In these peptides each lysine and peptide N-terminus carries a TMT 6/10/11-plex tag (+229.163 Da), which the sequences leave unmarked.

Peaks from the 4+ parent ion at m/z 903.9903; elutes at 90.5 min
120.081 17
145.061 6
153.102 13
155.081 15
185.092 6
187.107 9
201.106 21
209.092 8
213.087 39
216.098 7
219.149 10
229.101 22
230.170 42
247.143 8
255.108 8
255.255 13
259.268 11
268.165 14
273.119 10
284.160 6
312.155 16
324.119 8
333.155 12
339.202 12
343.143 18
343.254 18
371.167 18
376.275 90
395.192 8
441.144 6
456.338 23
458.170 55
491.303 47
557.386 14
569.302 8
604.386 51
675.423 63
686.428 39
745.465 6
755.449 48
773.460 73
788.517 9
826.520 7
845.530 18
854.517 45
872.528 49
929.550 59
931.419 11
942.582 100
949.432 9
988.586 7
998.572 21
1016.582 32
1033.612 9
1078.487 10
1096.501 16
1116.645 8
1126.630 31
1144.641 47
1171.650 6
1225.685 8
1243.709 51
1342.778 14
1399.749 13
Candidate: LITESVGSQVVGQFVEPDVPMNDPGLALDK
Match probability: 99%
Modifications: only the fixed ones; Formula: C155[13C]8H264N36[15N]2O51S; Precursor mass error: +4.4 ppm; Explained intensity: 88%; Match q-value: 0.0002; Protein's organism: Pisum sativum; Residues whose order the peaks leave open: G12-V19, P20-M21, N22-D23, G25-L26
Identified fragments: 942.582 -> y7, 376.275 -> y1, 773.460 -> b5, 675.423 -> y4, 929.550 -> b7, 458.170 -> int(PMND), 1243.709 -> b10, 604.386 -> y3, 872.528 -> b6, 755.449 -> b5-H2O, 491.303 -> y2, 1144.641 -> b9, 854.517 -> b6-H2O, 230.170 -> intact tag, 213.087 -> int(PD), 686.428 -> b4, 1016.582 -> b8, 1126.630 -> b9-H2O, 456.338 -> b2, 229.101 -> int(PM), 201.106 -> int(PM-CO), 998.572 -> b8-H2O, 343.254 -> b1, 845.530 -> y6, 343.143 -> int(PMN), 120.081 -> immonium F, 312.155 -> int(PDV), 155.081 -> int(PG), 268.165 -> int(PGL), 557.386 -> b3, 1342.778 -> b11, 1399.749 -> y11, 339.202 -> int(PGLA), 333.155 -> int(GQF), 219.149 -> int(FV-CO), 273.119 -> int(GSQ), 187.107 -> int(SV), 247.143 -> int(FV), 1116.645 -> a9, 255.108 -> int(GSQ-H2O), 988.586 -> a8, 216.098 -> int(SQ), 145.061 -> int(GS), 1171.650 -> y9, 185.092 -> int(PD-CO), 745.465 -> a5

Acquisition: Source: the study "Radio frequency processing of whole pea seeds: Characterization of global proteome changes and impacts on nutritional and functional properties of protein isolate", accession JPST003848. Source organism: Lathyrus oleraceus subsp. oleraceus. Conditions of this sample: material: seed protein isolate. Digestion protease: trypsin. The peptides were measured on Q Exactive.